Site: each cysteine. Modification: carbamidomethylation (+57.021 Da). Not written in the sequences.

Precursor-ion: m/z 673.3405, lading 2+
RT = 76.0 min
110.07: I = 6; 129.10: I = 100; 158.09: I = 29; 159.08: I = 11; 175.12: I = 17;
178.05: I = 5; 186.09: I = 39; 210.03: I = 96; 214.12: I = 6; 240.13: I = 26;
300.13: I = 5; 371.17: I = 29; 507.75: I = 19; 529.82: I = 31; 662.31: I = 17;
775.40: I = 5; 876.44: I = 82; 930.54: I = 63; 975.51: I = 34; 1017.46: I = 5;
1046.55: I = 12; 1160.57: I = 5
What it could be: {"NANAVTLTEAGER": "confident"}
Calculated mass: 1344.6634 Da; Precursor error: +2.3 ppm; Matched intensity: 42%; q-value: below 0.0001; Source protein: Transcriptional regulator, LysR family (PP_3934, Q88FZ2); Position in protein: 66-78; Organism: Pseudomonas putida; Precursor neutral mass: 1344.666 Da
Interpreted peaks: 158.09 (a2); 175.12 (y1); 186.09 (b2); 300.13 (b3); 371.17 (b4); 662.31 (y6); 775.40 (y7); 876.44 (y8); 975.51 (y9); 1046.55 (y10)

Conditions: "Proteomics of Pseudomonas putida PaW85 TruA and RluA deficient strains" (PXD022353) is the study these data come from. The biological material was derived from Pseudomonas putida KT2440. Conditions of this sample: strain: PaW85 (KT2440 isogenic); material: whole cells; genotype: wild type; medium: M9 glucose + casamino acids; time: mid-log phase. Enzymatic digestion was performed using trypsin. The instrument used was LTQ Orbitrap XL.